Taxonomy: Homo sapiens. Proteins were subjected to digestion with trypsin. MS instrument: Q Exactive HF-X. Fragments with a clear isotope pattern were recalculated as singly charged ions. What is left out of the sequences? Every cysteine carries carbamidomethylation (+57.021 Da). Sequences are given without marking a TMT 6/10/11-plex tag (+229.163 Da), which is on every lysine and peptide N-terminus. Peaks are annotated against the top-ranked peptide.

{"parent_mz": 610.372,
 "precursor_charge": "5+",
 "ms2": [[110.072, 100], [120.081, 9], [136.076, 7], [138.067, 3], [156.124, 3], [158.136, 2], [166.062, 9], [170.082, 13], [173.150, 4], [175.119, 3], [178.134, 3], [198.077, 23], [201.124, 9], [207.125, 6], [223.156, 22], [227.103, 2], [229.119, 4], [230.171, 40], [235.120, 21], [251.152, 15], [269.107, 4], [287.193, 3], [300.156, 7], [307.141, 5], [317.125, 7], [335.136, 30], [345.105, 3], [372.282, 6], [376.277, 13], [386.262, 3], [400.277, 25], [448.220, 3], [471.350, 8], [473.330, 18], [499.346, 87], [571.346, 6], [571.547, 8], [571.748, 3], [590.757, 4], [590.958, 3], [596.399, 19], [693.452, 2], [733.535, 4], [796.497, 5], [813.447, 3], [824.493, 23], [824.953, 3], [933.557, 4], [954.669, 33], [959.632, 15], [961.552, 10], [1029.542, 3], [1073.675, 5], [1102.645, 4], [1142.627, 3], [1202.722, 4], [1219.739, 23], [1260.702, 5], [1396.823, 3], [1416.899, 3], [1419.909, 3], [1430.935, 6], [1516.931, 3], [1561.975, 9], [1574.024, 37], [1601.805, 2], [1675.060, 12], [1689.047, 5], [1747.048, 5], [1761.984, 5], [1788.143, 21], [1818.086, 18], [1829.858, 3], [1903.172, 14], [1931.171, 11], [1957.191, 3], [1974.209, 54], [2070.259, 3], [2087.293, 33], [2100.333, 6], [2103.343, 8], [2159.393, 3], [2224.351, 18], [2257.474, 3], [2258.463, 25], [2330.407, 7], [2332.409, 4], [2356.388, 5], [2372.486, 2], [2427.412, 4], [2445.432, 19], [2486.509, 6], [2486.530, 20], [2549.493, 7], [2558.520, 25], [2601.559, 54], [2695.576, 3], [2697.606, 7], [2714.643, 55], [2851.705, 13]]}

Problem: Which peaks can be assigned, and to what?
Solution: 376.277 y1, 733.535 y2, 959.632 y4, 1073.675 y5, 1430.935 y6, 1561.975 y7, 1675.060 y8, 1788.143 y9, 1903.172 y10, 1974.209 y11, 2087.293 y12, 2224.351 y13, 2549.493 y16, 287.193 b1, 400.277 b2, 499.346 b3, 596.399 b4, 693.452 b5, 824.493 b6, 961.552 b7, 1260.702 b10, 2070.259 y12-NH3, 372.282 a2, 471.350 a3, 796.497 a6, 933.557 a7, 201.124 int DI-CO, 223.156 int HL-CO, 227.103 int PE, 229.119 int DI, 251.152 int HL, 269.107 int MH, 300.156 int LAD, 110.072 Imm-H, 230.171 whole tag

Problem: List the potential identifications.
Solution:
#1 GLVPPMHLADILMKNPEKK (confidence 99%)

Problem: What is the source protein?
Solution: Protein RRP5 homolog (PDCD11, Q14690), residues 478 to 496.